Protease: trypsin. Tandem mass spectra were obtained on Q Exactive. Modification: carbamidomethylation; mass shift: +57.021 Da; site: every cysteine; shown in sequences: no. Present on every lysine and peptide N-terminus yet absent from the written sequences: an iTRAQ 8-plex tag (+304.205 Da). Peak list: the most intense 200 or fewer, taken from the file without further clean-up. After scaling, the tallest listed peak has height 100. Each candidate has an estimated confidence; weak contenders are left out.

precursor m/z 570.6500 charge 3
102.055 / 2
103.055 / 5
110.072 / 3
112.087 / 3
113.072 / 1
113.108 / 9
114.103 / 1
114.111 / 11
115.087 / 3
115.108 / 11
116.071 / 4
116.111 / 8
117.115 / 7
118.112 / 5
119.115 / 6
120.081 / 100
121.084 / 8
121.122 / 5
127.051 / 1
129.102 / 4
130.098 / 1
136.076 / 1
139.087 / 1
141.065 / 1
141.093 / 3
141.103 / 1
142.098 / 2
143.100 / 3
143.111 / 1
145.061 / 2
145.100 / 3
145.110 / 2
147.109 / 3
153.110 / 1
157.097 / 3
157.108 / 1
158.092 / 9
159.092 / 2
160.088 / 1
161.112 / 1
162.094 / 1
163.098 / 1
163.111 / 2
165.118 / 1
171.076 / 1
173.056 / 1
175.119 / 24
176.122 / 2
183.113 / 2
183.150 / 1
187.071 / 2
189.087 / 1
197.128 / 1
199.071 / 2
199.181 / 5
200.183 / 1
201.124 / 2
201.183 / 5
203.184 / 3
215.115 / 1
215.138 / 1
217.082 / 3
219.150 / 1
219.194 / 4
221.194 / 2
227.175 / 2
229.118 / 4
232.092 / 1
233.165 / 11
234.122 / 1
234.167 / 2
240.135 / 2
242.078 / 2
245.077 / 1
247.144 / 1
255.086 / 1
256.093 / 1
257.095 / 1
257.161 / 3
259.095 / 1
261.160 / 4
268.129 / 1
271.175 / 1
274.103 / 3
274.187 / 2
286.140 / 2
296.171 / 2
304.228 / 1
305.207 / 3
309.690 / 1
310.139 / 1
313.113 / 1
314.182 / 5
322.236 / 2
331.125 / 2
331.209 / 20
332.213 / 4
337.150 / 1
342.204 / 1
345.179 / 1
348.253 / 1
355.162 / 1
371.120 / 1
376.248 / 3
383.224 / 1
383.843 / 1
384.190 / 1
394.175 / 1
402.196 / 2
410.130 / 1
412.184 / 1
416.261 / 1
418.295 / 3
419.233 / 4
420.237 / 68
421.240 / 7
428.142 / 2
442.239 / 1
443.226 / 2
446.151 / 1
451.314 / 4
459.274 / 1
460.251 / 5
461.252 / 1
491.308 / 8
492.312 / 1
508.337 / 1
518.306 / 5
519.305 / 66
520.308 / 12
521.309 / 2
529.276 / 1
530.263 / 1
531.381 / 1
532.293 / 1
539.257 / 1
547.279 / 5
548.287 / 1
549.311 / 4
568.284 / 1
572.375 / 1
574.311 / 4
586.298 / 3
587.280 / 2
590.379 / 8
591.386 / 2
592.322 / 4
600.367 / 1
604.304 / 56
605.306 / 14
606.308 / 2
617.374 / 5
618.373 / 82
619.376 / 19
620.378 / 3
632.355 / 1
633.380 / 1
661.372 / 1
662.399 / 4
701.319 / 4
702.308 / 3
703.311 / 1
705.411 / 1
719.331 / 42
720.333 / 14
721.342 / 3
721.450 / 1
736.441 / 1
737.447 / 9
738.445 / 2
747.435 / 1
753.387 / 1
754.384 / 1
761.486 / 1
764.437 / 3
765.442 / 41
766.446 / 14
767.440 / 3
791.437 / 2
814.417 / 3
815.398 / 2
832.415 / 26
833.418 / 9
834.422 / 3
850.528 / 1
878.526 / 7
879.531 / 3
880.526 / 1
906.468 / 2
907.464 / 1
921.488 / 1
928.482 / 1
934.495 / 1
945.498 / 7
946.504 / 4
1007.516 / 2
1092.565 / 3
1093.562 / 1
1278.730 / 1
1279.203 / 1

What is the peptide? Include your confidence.
DVVFLLDGSEGVR 0.99

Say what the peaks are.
{"175.119": "y1", "274.187": "y2", "331.209": "y3", "460.251": "y4", "547.279": "y5", "604.304": "y6", "719.331": "y7", "832.415": "y8", "945.498": "y9", "1092.565": "y10", "420.237": "b1", "519.305": "b2", "618.373": "b3", "765.442": "b4", "878.526": "b5", "157.108": "y1-H2O", "158.092": "y1-NH3", "257.161": "y2-NH3", "314.182": "y3-NH3", "442.239": "y4-H2O", "443.226": "y4-NH3", "529.276": "y5-H2O", "530.263": "y5-NH3", "586.298": "y6-H2O", "587.280": "y6-NH3", "701.319": "y7-H2O", "702.308": "y7-NH3", "815.398": "y8-NH3", "928.482": "y9-NH3", "600.367": "b3-H2O", "747.435": "b4-H2O", "491.308": "a2", "590.379": "a3", "737.447": "a4", "850.528": "a5", "127.051": "int(GS-H2O)", "129.102": "int(GV-CO)", "145.061": "int(GS)", "157.097": "int(GV)", "173.056": "int(DG)", "187.071": "int(EG)", "189.087": "int(SE-CO)", "199.071": "int(SE-H2O)", "199.181": "int(LL-CO)", "201.124": "int(LD-CO)", "217.082": "int(SE)", "219.150": "int(VF-CO)", "227.175": "int(LL)", "229.118": "int(LD)", "233.165": "int(FL-CO)", "247.144": "int(VF)", "256.093": "int(GSE-H2O)", "261.160": "int(FL)", "274.103": "int(GSE)", "286.140": "int(LDG)", "331.125": "int(GSEG)", "342.204": "int(LLD)", "102.055": "imm E", "112.087": "imm R-NH3", "113.108": "tag reporter", "114.103": "tag reporter", "114.111": "tag reporter", "115.108": "tag reporter", "116.111": "tag reporter", "117.115": "tag reporter", "118.112": "tag reporter", "119.115": "tag reporter", "121.122": "tag reporter", "176.122": "y1 isotope", "200.183": "int(LL-CO) isotope", "234.167": "int(FL-CO) isotope", "257.095": "int(GSE-H2O) isotope", "332.213": "y3 isotope", "421.240": "b1 isotope", "461.252": "y4 isotope", "492.312": "a2 isotope", "520.308": "b2 isotope", "521.309": "b2 2nd isotope", "548.287": "y5 isotope", "591.386": "a3 isotope", "605.306": "y6 isotope", "606.308": "y6 2nd isotope", "619.376": "b3 isotope", "620.378": "b3 2nd isotope", "703.311": "y7-NH3 isotope", "720.333": "y7 isotope", "721.342": "y7 2nd isotope", "738.445": "a4 isotope", "766.446": "b4 isotope", "833.418": "y8 isotope", "834.422": "y8 2nd isotope", "879.531": "b5 isotope", "946.504": "y9 isotope", "1093.562": "y10 isotope"}

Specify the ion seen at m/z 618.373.
The ion observed at m/z 618.373 is b3. It represents the first 3 residues (DVV), charge 1+.

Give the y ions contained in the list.
y1, y2, y3, y4, y5, y6, y7, y8, y9 and y10.